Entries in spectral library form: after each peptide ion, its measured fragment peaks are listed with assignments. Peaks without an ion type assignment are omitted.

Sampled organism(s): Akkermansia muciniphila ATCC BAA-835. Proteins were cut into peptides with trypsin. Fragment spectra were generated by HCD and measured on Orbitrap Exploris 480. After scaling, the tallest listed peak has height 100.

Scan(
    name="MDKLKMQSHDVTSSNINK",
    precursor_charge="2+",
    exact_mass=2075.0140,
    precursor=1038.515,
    x=np.array([1588.77,1460.68,1329.63,1313.63,1312.62,1215.56,1214.56,1201.58,1114.55,1030.01,1029.52,977.49,965.96,965.46,962.48,915.98,915.48,908.94,908.44,875.45,862.46,851.91,851.44,843.40,842.91,794.89,763.40,747.40,729.37,662.35,616.35,575.31,488.25,470.24,375.17,374.24,261.16,244.13,129.10]),
    relInt=np.array([19,39,28,27,15,19,19,38,25,100,38,22,57,34,17,62,50,46,32,30,26,47,16,14,20,20,38,52,23,24,19,15,67,24,21,19,51,15,50]),
    ann=["b14","y13","y12","b11","y12-NH3","b10 M+1","b10","y11","y10","parent-NH3++","parent-H2O++","y9","b17++ M+1","b17++","b8","y16++ M+1","y16++","b16++ M+1","b16++","b7","y8","b15++","y15++","b15-NH3++","b15-H2O++","b14++","y7","b6","b6-H2O","y6","b5","y5","b4","b4-H2O","b3","y3","y2","y2-NH3","y1-H2O"]
)
Probability correct: 0.99

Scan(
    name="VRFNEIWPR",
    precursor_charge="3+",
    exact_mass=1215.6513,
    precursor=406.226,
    x=np.array([759.41,742.38,731.42,700.38,646.33,629.31,618.34,571.34,559.30,550.29,547.26,517.29,500.26,489.29,473.25,458.25,441.22,440.24,403.24,391.16,323.67,315.16,272.17,262.12,259.15,256.18,255.15,254.16,239.15,229.63,221.12,175.12,159.09,158.09,136.59,120.08,112.09,102.05]),
    relInt=np.array([15,4,5,2,98,6,30,17,2,2,2,28,3,3,2,100,5,4,3,1,5,2,45,1,2,6,7,2,8,2,8,30,29,2,2,5,1,12]),
    ann=["b6","b6-NH3","a6","y5","b5","b5-NH3","a5","y4","y8++","y8-H2O++","internal-RFNE","b4","b4-NH3","a4","b7++","y3","y3-NH3","y3-H2O","b3","internal-FNE","b5++","b5-NH3++","y2","internal-FN","b4++","b2","y2-NH3","y2-H2O","b2-NH3","y3++","y3-NH3++","y1","imm. W","y1-NH3","y2++","b2-NH3++","imm. R-NH3","imm. E"]
)
Probability correct: 0.99